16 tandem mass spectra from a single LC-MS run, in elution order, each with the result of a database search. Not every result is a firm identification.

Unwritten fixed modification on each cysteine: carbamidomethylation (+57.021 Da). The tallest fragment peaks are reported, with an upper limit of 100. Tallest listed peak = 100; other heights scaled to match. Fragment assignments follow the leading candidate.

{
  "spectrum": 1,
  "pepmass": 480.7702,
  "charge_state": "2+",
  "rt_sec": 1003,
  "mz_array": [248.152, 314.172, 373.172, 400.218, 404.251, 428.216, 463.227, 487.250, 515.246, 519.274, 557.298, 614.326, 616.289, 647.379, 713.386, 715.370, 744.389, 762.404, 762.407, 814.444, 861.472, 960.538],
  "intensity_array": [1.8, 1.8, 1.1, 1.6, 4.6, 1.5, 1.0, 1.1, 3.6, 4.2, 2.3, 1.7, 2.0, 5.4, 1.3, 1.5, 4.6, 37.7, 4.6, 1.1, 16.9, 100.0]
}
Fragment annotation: 647.38 y6 | 762.40 y7 | 861.47 y8 | 314.17 b3 | 428.22 b4 | 515.25 b5 | 614.33 b6 | 814.44 b8 | 744.39 y7-H2O | 487.25 a5 | 960.54 precursor
Candidates:
1. VVDNSVLSK, 99%
Modifications: none; Monoisotopic mass: 959.5288 Da

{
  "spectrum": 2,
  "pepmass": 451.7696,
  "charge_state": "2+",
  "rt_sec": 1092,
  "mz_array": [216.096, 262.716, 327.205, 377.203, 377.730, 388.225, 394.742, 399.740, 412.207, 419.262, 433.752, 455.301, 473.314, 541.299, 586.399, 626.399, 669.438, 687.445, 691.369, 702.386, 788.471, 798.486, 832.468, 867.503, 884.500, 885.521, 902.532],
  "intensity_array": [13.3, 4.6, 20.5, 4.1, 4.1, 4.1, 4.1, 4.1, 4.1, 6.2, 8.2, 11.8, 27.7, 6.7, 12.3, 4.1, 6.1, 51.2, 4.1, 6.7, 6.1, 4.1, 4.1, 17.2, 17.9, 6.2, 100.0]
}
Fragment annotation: 473.31 y4 | 586.40 y5 | 687.45 y6 | 394.74 y7(2+) | 216.10 b2 | 455.30 y4-H2O | 669.44 y6-H2O | 902.53 precursor | 327.21 internal PTK
Candidates:
1. NTTIPTKK, 90%
Modifications: none; Monoisotopic mass: 901.5233 Da

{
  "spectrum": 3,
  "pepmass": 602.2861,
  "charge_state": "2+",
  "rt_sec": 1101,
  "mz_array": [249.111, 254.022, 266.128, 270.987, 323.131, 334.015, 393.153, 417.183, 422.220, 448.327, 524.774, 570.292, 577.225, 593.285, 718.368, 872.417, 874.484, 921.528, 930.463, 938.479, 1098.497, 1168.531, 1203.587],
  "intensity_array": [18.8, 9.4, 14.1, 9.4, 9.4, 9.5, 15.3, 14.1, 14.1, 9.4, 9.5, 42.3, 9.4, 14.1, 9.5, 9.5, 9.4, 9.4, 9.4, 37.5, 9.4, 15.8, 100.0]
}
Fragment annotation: nothing assigned
Candidates: none found

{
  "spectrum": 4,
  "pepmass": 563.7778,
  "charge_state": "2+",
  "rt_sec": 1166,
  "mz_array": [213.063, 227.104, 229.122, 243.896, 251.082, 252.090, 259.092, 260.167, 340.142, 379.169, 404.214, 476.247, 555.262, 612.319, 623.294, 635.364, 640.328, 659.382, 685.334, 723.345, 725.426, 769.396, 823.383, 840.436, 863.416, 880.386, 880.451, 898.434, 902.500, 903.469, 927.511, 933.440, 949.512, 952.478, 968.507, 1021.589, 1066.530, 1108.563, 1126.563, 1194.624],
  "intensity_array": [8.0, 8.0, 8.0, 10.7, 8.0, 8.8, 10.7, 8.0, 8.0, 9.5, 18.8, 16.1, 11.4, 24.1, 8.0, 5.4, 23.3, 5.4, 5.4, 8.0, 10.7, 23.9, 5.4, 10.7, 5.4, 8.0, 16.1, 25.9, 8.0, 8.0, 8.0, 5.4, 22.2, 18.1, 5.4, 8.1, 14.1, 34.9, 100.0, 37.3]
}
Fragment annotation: 404.21 y3 | 769.40 y6 | 898.43 y7 | 229.12 b2 | 723.35 b6 | 555.26 precursor-NH3(2+)
Candidates:
1. VEEDHLQEK, 35%
2. anything else, 65%

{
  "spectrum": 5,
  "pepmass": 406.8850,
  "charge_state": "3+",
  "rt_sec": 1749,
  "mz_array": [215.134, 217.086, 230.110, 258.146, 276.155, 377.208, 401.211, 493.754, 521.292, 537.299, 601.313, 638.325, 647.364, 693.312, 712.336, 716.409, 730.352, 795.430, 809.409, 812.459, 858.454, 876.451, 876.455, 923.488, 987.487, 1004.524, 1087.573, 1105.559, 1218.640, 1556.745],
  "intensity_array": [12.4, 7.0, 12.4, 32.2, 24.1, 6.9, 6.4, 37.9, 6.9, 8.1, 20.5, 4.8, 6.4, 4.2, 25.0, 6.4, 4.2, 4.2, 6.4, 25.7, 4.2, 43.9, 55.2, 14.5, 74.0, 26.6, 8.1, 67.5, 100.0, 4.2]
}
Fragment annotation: nothing assigned
Candidates: no confident match

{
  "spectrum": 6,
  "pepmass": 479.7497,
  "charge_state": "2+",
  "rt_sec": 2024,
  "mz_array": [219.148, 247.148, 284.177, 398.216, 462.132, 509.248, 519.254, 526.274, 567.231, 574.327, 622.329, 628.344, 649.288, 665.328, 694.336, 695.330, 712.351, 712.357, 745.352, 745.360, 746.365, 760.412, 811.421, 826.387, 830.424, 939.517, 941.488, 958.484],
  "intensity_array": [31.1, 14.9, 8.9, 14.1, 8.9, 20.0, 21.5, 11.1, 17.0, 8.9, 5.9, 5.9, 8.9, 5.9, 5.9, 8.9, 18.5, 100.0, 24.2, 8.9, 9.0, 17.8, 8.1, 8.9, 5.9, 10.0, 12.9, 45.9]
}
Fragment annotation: 284.18 y2 | 398.22 y3 | 526.27 y4 | 712.35 y5 | 811.42 y6 | 247.15 b2 | 509.25 y4-NH3 | 695.33 y5-NH3 | 219.15 a2
Candidates:
1. FVWQNHK, 95%
Modifications: none; Monoisotopic mass: 957.4821 Da

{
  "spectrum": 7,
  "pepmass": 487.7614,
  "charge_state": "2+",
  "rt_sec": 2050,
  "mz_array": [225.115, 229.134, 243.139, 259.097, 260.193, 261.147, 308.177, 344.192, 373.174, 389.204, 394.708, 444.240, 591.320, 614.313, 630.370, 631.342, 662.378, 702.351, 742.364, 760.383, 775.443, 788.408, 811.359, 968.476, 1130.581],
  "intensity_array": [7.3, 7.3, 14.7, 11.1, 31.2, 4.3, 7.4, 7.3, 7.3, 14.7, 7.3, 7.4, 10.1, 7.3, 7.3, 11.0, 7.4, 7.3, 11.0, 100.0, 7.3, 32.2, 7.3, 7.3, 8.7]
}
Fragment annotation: nothing assigned
Candidates: no reliable match

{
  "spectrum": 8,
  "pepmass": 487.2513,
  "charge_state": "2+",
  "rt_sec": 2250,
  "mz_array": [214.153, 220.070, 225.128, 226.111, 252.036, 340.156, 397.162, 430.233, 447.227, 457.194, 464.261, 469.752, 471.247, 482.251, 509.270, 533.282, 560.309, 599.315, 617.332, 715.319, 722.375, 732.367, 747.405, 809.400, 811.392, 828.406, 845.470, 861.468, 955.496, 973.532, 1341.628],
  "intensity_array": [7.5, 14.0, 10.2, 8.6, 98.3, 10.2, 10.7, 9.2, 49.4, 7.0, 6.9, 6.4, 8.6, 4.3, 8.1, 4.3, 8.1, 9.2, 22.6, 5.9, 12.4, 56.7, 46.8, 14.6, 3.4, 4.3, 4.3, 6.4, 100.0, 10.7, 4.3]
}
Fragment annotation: nothing assigned
Candidates: unassigned

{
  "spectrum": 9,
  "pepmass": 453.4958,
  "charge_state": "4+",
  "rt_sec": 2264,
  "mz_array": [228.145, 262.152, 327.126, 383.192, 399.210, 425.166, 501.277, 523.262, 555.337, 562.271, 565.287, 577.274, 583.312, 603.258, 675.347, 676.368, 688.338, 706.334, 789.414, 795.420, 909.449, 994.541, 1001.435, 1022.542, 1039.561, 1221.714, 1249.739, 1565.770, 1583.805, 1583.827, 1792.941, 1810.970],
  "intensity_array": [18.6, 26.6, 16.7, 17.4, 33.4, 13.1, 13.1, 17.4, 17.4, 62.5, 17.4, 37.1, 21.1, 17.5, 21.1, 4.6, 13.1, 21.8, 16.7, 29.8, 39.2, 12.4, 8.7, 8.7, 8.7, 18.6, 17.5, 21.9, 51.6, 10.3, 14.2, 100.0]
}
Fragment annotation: 262.15 y2 | 399.21 y3 | 562.27 y4 | 675.35 y5 | 789.41 y6 | 1583.81 y13 | 1565.77 y13-H2O | 583.31 b5-NH3 | 1810.97 precursor | 501.28 internal KTDR
Candidates:
1. VKTDRPLPDNIYHSR, 90%
Modifications: none; Monoisotopic mass: 1809.9486 Da

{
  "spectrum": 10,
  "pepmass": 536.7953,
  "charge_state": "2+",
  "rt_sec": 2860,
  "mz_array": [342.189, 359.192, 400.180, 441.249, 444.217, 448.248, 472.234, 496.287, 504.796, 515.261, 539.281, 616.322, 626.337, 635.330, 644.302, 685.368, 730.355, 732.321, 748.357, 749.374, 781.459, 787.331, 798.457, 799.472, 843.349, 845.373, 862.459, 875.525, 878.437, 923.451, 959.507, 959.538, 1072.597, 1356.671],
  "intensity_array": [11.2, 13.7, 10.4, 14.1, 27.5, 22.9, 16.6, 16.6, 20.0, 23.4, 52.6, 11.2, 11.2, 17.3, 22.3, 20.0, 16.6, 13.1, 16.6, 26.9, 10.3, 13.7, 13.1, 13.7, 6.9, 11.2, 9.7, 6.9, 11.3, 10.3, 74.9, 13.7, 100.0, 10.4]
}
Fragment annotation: 635.33 y5 | 749.37 y6 | 862.46 y7 | 959.51 y8 | 685.37 y6-CH4SO | 732.32 y6-NH3 | 504.80 precursor-CH4SO(2+) | 441.25 internal LNVN
Candidates:
1. IPLNVNQM[Oxidation]K, 70%
2. anything else, 30%

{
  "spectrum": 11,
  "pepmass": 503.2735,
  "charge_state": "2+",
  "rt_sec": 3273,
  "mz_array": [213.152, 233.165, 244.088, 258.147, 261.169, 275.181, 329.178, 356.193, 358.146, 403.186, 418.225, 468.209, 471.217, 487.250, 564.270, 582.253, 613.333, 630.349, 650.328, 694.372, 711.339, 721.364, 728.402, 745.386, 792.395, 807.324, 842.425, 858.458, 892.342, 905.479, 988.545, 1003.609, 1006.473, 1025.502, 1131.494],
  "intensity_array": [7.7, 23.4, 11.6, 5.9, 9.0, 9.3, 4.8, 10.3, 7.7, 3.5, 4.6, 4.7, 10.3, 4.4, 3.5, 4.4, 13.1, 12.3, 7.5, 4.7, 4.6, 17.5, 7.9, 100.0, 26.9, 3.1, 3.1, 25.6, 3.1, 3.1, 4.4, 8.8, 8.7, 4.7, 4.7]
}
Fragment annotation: 630.35 y5 | 745.39 y6 | 858.46 y7 | 258.15 y2-NH3 | 613.33 y5-NH3 | 233.17 a2 | 356.19 internal QNL | 471.22 internal LDQN
Candidates:
1. FLDQNLQK, 80%
2. anything else, 20%

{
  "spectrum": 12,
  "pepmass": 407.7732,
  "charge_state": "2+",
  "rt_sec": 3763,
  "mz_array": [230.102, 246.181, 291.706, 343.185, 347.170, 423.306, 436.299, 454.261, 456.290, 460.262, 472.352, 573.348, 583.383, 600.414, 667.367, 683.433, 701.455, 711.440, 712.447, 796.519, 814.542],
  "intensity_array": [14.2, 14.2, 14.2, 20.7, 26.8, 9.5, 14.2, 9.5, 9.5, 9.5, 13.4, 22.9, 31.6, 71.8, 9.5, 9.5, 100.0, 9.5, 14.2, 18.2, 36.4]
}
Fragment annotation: nothing assigned
Candidates: none found

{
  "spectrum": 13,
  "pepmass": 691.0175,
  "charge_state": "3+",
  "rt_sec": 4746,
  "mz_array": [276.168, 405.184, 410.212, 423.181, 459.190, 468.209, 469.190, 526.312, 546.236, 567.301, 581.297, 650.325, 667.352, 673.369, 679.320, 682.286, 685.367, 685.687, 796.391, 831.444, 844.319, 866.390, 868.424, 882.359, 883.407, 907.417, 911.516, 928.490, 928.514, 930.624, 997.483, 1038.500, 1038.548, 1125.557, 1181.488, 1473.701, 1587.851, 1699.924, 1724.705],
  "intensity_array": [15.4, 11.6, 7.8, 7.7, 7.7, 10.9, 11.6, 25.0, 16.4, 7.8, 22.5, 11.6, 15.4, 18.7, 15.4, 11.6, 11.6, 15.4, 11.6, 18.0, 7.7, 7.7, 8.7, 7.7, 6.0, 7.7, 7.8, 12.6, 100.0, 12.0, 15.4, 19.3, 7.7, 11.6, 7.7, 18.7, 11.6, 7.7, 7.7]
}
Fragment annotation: 276.17 y2 | 526.31 y4 | 673.37 y5 | 831.44 y7 | 928.49 y8 | 1473.70 y13 | 1038.55 y9-H2O | 468.21 b4-NH3 | 581.30 b5-NH3 | 667.35 b6-H2O | 796.39 b7-H2O | 883.41 b8-H2O
Candidates:
1. QIENLSESNQPSAFHLTR, 90%
Modifications: none; Monoisotopic mass: 2070.0130 Da

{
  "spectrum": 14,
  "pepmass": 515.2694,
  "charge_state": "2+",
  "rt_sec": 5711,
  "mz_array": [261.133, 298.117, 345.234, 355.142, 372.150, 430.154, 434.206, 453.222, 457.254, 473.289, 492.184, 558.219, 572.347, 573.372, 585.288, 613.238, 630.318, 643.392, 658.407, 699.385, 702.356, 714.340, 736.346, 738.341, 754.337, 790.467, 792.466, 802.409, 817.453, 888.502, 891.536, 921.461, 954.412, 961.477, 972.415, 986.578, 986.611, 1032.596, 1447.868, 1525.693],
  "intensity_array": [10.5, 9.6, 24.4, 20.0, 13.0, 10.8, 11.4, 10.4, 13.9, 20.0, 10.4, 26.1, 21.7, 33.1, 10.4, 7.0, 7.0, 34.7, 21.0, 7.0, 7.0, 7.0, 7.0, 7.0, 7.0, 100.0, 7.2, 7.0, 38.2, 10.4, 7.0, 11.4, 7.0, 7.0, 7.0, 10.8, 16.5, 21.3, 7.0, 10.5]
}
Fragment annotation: nothing assigned
Candidates: unknown

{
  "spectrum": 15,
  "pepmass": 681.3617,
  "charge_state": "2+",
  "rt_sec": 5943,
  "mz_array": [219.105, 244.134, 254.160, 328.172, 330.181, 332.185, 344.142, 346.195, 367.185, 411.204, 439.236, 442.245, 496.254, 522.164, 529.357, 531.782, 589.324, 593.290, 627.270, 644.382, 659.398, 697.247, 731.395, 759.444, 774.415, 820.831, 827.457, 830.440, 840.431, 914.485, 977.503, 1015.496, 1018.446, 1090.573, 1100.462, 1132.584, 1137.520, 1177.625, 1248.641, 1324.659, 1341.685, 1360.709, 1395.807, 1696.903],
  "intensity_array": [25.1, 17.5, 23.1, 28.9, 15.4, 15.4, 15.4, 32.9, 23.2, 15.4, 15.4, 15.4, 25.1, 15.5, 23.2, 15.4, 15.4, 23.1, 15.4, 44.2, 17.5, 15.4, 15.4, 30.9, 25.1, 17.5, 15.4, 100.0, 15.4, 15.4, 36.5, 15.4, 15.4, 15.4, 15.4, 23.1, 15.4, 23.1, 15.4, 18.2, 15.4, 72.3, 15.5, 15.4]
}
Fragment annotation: 644.38 y5 | 830.44 y7 | 1090.57 y9 | 1248.64 y11
Candidates:
1. LASLM[Oxidation]ADDLLQR, 55%
2. anything else, 45%

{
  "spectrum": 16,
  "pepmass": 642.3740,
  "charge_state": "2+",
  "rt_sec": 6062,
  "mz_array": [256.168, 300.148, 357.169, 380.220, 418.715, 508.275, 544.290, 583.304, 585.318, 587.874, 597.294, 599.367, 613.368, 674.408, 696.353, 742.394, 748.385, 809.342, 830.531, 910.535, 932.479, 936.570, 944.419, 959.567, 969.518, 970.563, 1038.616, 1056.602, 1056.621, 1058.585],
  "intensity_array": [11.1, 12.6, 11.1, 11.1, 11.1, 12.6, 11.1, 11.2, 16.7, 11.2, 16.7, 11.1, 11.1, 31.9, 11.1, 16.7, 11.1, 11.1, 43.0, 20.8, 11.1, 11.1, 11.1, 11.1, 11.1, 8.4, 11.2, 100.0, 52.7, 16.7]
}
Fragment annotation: nothing assigned
Candidates: none found

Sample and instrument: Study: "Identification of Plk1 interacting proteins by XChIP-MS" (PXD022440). Species of origin: Xenopus laevis. Experimental condition: material: chromatin immunoprecipitate from sperm nuclei replicated in egg extract; extract: formaldehyde cross-linked chromatin immunoprecipitation, in-gel tryptic digest. The protease here was trypsin. Source instrument: TripleTOF 4600.